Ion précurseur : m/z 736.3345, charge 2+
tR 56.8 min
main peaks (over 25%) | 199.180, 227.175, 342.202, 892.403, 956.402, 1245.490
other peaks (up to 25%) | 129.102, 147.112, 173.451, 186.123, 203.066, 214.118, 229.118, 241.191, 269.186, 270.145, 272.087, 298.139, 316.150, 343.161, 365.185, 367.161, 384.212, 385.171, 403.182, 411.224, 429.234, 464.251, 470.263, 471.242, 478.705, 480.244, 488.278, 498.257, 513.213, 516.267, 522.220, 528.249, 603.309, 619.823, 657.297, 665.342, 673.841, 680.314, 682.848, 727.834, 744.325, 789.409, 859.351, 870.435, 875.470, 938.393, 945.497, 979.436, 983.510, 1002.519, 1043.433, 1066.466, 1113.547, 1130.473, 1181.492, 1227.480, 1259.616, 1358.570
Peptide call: LIDSSPDSEYM(+15.99)AK
Match confidence: 0.50
Close rivals: IIDSSPDSEYM(+15.99)AK (0.50)
Fragment ions (top candidate):
y1: 147.112
y3: 365.185
y4: 528.249
y5: 657.297
y6: 744.325
y7: 859.351
y8: 956.402
y8^2: 478.705
y9: 1043.433
y9^2: 522.220
y10: 1130.473
y11: 1245.490
y12: 1358.570
b2: 227.175
b3: 342.202
b4: 429.234
b5: 516.267
y1-H2O: 129.102
y4-CH4SO: 464.251
y8-CH4SO: 892.403
y8-H2O: 938.393
y9-CH4SO: 979.436
y9-H2O^2: 513.213
y10-CH4SO: 1066.466
y11-CH4SO: 1181.492
y11-H2O: 1227.480
b4-H2O: 411.224
b5-H2O: 498.257
a2: 199.180
internal DS: 203.066
internal ID: 229.118
internal IDS-H2O: 298.139
internal IDS: 316.150
internal IDSS: 403.182

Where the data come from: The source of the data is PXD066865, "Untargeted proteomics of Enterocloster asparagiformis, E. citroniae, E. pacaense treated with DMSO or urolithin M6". Recorded for this sample: material: cell lysate; treatment: vehicle (DMSO); time: 4 h. Protease for the digest: trypsin. Mass spectrometer used: Orbitrap Fusion.